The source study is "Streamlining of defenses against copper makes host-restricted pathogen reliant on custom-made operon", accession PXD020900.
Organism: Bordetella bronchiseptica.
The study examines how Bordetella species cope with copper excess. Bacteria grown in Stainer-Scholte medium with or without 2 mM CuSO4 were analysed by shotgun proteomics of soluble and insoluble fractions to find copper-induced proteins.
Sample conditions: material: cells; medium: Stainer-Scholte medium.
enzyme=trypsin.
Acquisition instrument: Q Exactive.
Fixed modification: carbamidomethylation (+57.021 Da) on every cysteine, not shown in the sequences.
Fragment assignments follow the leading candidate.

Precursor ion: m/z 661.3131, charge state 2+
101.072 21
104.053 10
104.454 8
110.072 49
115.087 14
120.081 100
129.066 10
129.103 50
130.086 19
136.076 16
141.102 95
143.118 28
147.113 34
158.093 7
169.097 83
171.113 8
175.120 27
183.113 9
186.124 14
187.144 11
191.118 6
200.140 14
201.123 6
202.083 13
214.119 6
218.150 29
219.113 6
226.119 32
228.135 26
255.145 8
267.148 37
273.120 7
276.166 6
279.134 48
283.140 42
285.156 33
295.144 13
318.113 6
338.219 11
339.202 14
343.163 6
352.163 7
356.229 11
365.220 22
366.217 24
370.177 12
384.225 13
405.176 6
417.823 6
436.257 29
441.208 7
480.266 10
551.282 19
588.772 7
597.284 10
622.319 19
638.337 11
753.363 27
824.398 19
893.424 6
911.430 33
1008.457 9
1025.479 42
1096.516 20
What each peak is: 147.113 [y1 +K] | 218.150 [y2 +A] | 365.220 [y3 +F] | 436.257 [y4 +A] | 551.282 [y5 +D] | 622.319 [y6 +A] | 753.363 [y7 +M] | 824.398 [y8 +A] | 911.430 [y9 +S] | 1025.479 [y10 +N] | 1096.516 [y11 +A] | 597.284 [y12^2+ +P] | 129.066 [b2 +GA] | 226.119 [b3 +P] | 129.103 [y1-H2O] | 130.086 [y1-NH3] | 200.140 [y2-H2O] | 201.123 [y2-NH3] | 893.424 [y9-H2O] | 1008.457 [y10-NH3] | 588.772 [y12-NH3^2+] | 101.072 [a2] | 273.120 [int ANS] | 283.140 [int PAN] | 318.113 [int MAD] | 405.176 [int ADAF] | 441.208 [int PANSA] | 104.053 [immonium M] | 120.081 [immonium F]
Putative peptide: GAPANSAMADAFAK, very high
Mods: none | Error: -1.2 ppm | Share of listed intensity explained: 48% | Bond coverage: 12 of 13 | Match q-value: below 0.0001 | Protein: Protein tex (tex, A0ABR4RHD6) | Position in protein: 784-797 | Taxon: Bordetella bronchiseptica | Order not shown by the fragments: G1-A2